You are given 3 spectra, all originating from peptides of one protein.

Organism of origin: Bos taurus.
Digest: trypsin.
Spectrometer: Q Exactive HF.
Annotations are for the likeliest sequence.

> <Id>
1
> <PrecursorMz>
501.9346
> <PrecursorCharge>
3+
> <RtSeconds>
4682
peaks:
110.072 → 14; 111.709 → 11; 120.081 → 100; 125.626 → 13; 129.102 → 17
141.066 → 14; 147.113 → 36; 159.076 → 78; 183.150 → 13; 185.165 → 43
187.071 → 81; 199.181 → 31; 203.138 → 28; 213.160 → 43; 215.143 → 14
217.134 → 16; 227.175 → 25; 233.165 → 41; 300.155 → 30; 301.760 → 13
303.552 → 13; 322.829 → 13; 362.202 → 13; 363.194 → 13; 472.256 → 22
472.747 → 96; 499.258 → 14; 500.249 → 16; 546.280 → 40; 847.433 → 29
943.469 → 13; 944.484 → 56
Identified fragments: y1 147.113; y4 500.249; y7 847.433; y8 944.484; y8++ 472.747; y9++ 546.280; b2 187.071; b3 300.155; y1-H2O 129.102; a2 159.076; int(LL-CO) 199.181; int(LL) 227.175; imm. H 110.072; imm. F 120.081
Best match: DALLFPSFIHSQ[Deamidated]K
Estimated confidence: 85%
Lower-ranked matches: another sequence or form (confidence 15%)

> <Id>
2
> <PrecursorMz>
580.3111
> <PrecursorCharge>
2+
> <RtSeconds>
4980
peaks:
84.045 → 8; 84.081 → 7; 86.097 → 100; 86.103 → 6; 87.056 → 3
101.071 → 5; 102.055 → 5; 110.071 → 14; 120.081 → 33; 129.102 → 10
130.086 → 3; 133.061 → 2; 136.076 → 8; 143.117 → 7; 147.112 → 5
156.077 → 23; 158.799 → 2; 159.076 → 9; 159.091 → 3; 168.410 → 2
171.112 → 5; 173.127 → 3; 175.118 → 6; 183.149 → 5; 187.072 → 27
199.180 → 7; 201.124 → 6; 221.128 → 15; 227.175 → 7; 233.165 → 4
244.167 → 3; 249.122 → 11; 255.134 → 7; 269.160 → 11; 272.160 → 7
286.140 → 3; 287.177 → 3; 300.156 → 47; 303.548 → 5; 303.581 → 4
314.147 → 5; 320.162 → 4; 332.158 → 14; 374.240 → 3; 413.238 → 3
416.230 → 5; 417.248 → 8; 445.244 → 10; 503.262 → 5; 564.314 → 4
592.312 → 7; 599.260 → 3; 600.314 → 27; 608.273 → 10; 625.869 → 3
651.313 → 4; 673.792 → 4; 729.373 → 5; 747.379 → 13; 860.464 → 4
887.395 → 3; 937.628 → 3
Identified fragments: y1 156.077; y2 269.160; y3 416.230; y4 503.262; y5 600.314; y6 747.379; y7 860.464; b2 187.072; b3 300.156; b4 413.238; y6-H2O 729.373; a2 159.076; a3 272.160; int(LL-CO) 199.180; int(LL) 227.175; int(FPS) 332.158; int(LFPS) 445.244; imm. L/I 86.097; imm. H 110.071; imm. F 120.081
Best match: DALLFPSFIH
Estimated confidence: 99%
Lower-ranked matches: n/a

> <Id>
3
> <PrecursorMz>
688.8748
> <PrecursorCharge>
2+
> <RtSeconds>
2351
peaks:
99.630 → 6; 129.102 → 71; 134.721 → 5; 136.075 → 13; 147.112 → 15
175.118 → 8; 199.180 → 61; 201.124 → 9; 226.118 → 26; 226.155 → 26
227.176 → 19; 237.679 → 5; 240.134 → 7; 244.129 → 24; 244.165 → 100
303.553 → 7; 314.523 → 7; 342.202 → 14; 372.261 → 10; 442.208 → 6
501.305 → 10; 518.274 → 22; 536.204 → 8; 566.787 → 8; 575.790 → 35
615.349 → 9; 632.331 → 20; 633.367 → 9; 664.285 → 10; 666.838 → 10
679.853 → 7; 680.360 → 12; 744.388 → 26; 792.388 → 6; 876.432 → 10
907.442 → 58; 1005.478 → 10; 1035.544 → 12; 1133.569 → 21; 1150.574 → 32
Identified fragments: y1 147.112; y2 244.165; y3 372.261; y4 501.305; y6 744.388; y7 907.442; y8 1035.544; y8++ 518.274; y9 1150.574; y9++ 575.790; y10++ 632.331; b2 227.176; b3 342.202; b5 633.367; b7 876.432; b8 1005.478; b9 1133.569; y1-H2O 129.102; y2-H2O 226.155; y9-H2O++ 566.787; b5-H2O 615.349; a2 199.180; precursor-NH3++ 680.360; int(DK) 244.129; imm. Y 136.075
Best match: LLDKYNEEKPK
Estimated confidence: 99%
Lower-ranked matches: n/a

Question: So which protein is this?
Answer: Catalase (CAT, P00432).

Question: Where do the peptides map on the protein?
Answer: DALLFPSFIH (157-166), DALLFPSFIHSQK (157-169), LLDKYNEEKPK (496-506).

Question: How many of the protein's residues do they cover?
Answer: That is 24 of 527 residues, so 5%.